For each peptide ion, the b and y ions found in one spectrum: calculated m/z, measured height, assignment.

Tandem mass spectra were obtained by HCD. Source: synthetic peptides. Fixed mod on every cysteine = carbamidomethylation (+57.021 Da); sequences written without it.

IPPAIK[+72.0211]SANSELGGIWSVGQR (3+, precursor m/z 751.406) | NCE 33
<pre>
[175.12, 24] y1
[211.14, 14] b2
[303.18, 4] y2
[308.20, 1] b3
[360.20, 25] y3
[366.69, 3] y6^2+
[379.23, 14] b4
[459.27, 20] y4
[492.32, 11] b5
[526.29, 5] b10^2+
[546.30, 42] y5
[590.81, 2] b11^2+
[647.36, 2] b12^2+
[675.87, 2] b13^2+
[692.43, 21] b6
[732.38, 100] y6
[779.47, 3] b7
[845.46, 10] y7
[850.50, 11] b8
[902.48, 24] y8
[959.51, 85] y9
[964.55, 11] b9
[1051.58, 7] b10
[1072.59, 28] y10
[1180.62, 27] b11
[1201.63, 5] y11
[1288.66, 2] y12
[1293.70, 3] b12
[1350.73, 2] b13
[1402.71, 1] y13
[1407.75, 13] b14
[1520.83, 3] b15
</pre>

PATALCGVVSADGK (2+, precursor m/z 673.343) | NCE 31
<pre>
[147.11, 15] y1
[169.10, 100] b2
[204.13, 57] y2
[270.14, 57] b3
[319.16, 22] y3
[338.19, 3] y7^2+
[341.18, 67] b4
[390.20, 20] y4
[446.71, 8] y9^2+
[454.27, 19] b5
[477.23, 57] y5
[503.26, 9] y10^2+
[538.77, 1] y11^2+
[576.30, 44] y6
[589.30, 5] y12^2+
[614.30, 5] b6
[671.32, 7] b7
[675.37, 8] y7
[732.39, 53] y8
[770.39, 13] b8
[869.45, 6] b9
[892.42, 87] y9
[956.49, 2] b10
[1005.50, 46] y10
[1027.52, 1] b11
[1076.54, 26] y11
[1142.55, 5] b12
[1177.59, 41] y12
[1199.57, 1] b13
[1248.63, 17] y13
</pre>

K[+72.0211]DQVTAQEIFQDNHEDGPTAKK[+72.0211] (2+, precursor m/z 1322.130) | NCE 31
<pre>
[110.07, 77] immonium H
[219.13, 20] y1
[316.15, 43] b2
[347.23, 7] y2
[444.21, 15] b3
[543.28, 64] b4
[616.37, 15] y5
[673.39, 100] y6
[715.36, 25] b6
[788.41, 14] y7
[843.42, 11] b7
[972.46, 8] b8
[1054.52, 47] y9
[1085.55, 12] b9
[1168.56, 28] y10
[1283.59, 34] y11
[1360.67, 15] b11
[1411.64, 41] y12
[1558.71, 48] y13
[1589.74, 9] b13
[1800.84, 6] y15
</pre>

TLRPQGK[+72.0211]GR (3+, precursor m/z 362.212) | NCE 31
<pre>
[175.12, 10] y1
[186.12, 3] b3^2+
[215.14, 7] b2
[216.63, 2] y3^2+
[232.14, 11] y2
[298.68, 2] b5^2+
[309.17, 1] y5^2+
[357.70, 7] y6^2+
[371.24, 6] b3
[432.26, 3] y3
[435.75, 100] y7^2+
[468.29, 2] b4
[489.28, 18] y4
[492.29, 91] y8^2+
[596.35, 1] b5
[617.34, 4] y5
[653.37, 1] b6
[714.39, 9] y6
</pre>

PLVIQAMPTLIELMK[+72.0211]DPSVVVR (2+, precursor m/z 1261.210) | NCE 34
<pre>
[175.12, 9] y1
[211.14, 42] b2
[310.21, 42] b3
[373.26, 2] y3
[423.30, 10] b4
[551.36, 8] b5
[622.39, 20] b6
[656.41, 100] y6
[753.43, 3] b7
[771.44, 2] y7
[971.55, 4] y8
[1102.59, 5] y9
[1215.68, 7] y10
[1344.72, 10] y11
[1457.80, 6] y12
[1768.99, 44] y15
[1900.03, 9] y16
[1971.07, 7] y17
</pre>

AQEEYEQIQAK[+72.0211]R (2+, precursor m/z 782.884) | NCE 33
<pre>
[175.12, 45] y1
[200.10, 63] b2
[329.15, 27] b3
[375.24, 19] y2
[446.27, 36] y3
[458.19, 14] b4
[574.33, 60] y4
[687.41, 55] y5
[815.47, 49] y6
[944.52, 74] y7
[1107.58, 91] y8
[1236.62, 59] y9
[1365.66, 100] y10
</pre>

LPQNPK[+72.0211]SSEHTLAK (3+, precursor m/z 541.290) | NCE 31
<pre>
[147.11, 89] y1
[211.14, 26] b2
[218.15, 37] y2
[339.20, 27] b3
[432.28, 31] y4
[453.25, 26] b4
[536.79, 7] y9^2+
[550.30, 9] b5
[569.34, 38] y5
[585.31, 100] y10^2+
[595.79, 8] b10^2+
[642.33, 86] y11^2+
[646.32, 3] b11^2+
[706.36, 61] y12^2+
[750.41, 9] b6
[754.89, 36] y13^2+
[785.42, 29] y7
[837.45, 23] b7
[872.45, 54] y8
[1072.56, 4] y9
[1169.62, 60] y10
[1283.66, 5] y11
</pre>

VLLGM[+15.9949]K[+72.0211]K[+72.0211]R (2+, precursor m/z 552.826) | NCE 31
<pre>
[175.12, 26] y1
[213.16, 100] b2
[326.24, 2] b3
[361.70, 4] y4^2+
[375.24, 11] y2
[383.27, 2] b4
[390.21, 12] y5^2+
[446.75, 44] y6^2+
[503.29, 7] y7^2+
[575.35, 16] y3
[722.39, 10] y4
[779.41, 74] y5
[892.49, 55] y6
[930.53, 1] b7
[1005.58, 7] y7
</pre>

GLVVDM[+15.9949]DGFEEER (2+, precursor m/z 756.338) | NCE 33
<pre>
[171.11, 64] b2
[175.12, 73] y1
[270.18, 93] b3
[433.20, 23] y3
[709.32, 28] y5
[766.34, 92] y6
[881.36, 51] y7
[1028.40, 25] y8
[1143.43, 100] y9
[1242.49, 46] y10
</pre>

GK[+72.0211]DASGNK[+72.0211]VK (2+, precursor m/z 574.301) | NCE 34
<pre>
[147.11, 6] y1
[246.18, 4] y2
[258.14, 35] b2
[373.17, 27] b3
[444.21, 2] b4
[445.73, 1] y8^2+
[446.30, 6] y3
[531.24, 1] b5
[545.79, 2] y9^2+
[560.34, 4] y4
[617.36, 19] y5
[702.31, 1] b7
[704.39, 37] y6
[775.43, 37] y7
[890.46, 100] y8
[902.42, 1] b8
[1001.49, 1] b9
</pre>

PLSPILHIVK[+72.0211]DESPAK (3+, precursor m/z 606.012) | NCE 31
<pre>
[147.11, 79] y1
[158.10, 1] y3^2+
[211.14, 77] b2
[218.15, 30] y2
[298.18, 79] b3
[315.20, 51] y3
[379.73, 41] b7^2+
[402.23, 22] y4
[436.27, 16] b8^2+
[508.31, 9] b5
[529.79, 1] y9^2+
[531.28, 29] y5
[598.32, 35] y10^2+
[643.38, 6] b11^2+
[707.90, 4] b12^2+
[711.40, 2] y12^2+
[751.42, 4] b13^2+
[758.46, 5] b7
[759.93, 46] y13^2+
[803.45, 100] y14^2+
[846.42, 78] y7
[859.99, 25] y15^2+
[945.49, 35] y8
[970.61, 1] b9
[1058.57, 31] y9
[1195.63, 24] y10
[1414.79, 2] b12
[1501.83, 3] b13
</pre>

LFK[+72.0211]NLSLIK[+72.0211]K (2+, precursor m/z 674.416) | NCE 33
<pre>
[147.11, 26] y1
[261.16, 18] b2
[347.23, 100] y2
[460.31, 40] y3
[461.28, 36] b3
[544.34, 11] y8^2+
[573.40, 20] y4
[575.32, 13] b4
[617.87, 8] y9^2+
[660.43, 64] y5
[688.40, 6] b5
[773.51, 36] y6
[775.43, 5] b6
[887.56, 97] y7
[1087.67, 75] y8
[1234.74, 13] y9
</pre>